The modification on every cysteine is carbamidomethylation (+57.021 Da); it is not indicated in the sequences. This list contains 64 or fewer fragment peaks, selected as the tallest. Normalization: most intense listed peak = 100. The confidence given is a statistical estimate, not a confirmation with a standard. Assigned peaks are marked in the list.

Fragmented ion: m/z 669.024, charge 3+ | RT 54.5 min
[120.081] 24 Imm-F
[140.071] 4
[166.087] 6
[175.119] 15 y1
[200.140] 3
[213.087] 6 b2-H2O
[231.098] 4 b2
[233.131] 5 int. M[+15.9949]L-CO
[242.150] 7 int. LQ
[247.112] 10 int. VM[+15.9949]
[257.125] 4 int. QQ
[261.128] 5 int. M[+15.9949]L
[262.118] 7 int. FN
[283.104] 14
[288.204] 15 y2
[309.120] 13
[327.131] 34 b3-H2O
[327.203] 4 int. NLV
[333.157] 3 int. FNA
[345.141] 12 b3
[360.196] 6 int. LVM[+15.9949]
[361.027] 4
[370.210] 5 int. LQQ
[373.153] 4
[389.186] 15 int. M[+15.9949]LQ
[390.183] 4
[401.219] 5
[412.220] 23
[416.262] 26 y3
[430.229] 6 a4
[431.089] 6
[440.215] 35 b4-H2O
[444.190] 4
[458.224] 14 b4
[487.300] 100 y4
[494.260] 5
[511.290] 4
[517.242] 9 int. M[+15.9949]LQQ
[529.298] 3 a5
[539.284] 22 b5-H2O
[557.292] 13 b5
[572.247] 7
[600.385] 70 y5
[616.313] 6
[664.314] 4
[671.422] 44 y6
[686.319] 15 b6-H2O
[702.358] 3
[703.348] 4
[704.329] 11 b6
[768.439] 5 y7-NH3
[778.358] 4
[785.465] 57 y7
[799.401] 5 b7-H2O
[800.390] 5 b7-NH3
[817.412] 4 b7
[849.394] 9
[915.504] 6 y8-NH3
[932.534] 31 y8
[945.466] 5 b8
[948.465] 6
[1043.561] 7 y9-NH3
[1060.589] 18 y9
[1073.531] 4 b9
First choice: ETNLVM[+15.9949]LQQFNALAQLR
Probability correct: 99%
Modified residues: oxidation on M6
Molecular formula: C87H145N25O27S
Backbone bonds with an ion: 15 of 16
Protein: Leucine-rich repeat-containing protein 49 (LRRC49, Q8IUZ0)
Protein positions: 475-491
Order taken from the database: E1-T2

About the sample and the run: Sample organism: Homo sapiens. The protease used was trypsin. Dissociation method: HCD.